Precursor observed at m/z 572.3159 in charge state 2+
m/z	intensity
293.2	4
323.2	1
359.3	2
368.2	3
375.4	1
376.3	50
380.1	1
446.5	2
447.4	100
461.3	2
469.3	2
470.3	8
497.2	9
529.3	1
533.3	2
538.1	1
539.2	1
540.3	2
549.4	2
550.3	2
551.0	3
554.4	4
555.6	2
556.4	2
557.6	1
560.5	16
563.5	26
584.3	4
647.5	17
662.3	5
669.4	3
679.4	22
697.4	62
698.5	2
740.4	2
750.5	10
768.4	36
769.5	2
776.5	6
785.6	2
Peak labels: y1 at 376.3; y2 at 447.4; y3 at 560.5; y4 at 647.5; y5 at 776.5; y6 2+ at 470.3; b3 at 368.2; b4 at 497.2; b5 at 584.3; b6 at 697.4; b7 at 768.4; b6-H2O at 679.4; b7-H2O at 750.5; a6 at 669.4; p-H2O 2+ at 563.5; b6 13C at 698.5; b7 13C at 769.5
Ranked matches:
1) GFYESLAK[+229.1629], firm
Formula: C51[13C]4H83N10[15N]O15 | Error: -0.2 ppm | Explained intensity: 89% | Cleavages seen: 6 of 7 | Residues the ladder does not order: G1-F2

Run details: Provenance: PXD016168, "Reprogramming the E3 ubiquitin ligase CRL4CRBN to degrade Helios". Biological source: Homo sapiens. The sample: run type: fraction series; strain: Jurkat; material: cells; health: T-cell acute lymphoblastic leukemia cell line; time: 4 hours; tmt channels: vehicle (DMSO) x3, ALV1 1 µM, ALV2 1 µM; fraction: 18. Enzyme used for proteolysis: trypsin. Instrument: Orbitrap Fusion Lumos (fragmentation by CID). Fragment m/z values are accurate only to about 0.5.